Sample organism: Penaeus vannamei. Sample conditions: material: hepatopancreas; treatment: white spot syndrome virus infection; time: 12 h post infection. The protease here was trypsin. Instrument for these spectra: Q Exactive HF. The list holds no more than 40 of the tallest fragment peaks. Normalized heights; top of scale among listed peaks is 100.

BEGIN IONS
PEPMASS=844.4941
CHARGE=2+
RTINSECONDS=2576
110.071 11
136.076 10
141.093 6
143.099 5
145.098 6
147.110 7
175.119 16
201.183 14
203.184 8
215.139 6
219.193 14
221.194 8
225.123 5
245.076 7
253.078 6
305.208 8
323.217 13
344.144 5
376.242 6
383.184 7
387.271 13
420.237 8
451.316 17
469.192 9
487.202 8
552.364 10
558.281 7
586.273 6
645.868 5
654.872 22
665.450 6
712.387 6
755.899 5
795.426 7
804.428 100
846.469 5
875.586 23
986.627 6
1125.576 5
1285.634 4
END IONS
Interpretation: ELEDVVQPIITK[iTRAQ8plex] (confidence 0.99)
Modified residues: an iTRAQ 8-plex tag on K12
Theoretical neutral mass: 1686.9711 Da
Cleavages seen: 6 of 11
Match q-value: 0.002
Precursor neutral mass: 1686.974 Da
Order not fixed by the main ion series: E1-D4, V6-Q7, P8-I9
Labelled peaks: 451.316 y1 | 552.364 y2 | 665.450 y3 | 875.586 y5 | 487.202 b4 | 586.273 b5 | 986.627 y6-NH3 | 225.123 b2-H2O | 469.192 b4-H2O | 215.139 a2 | 344.144 int. EDV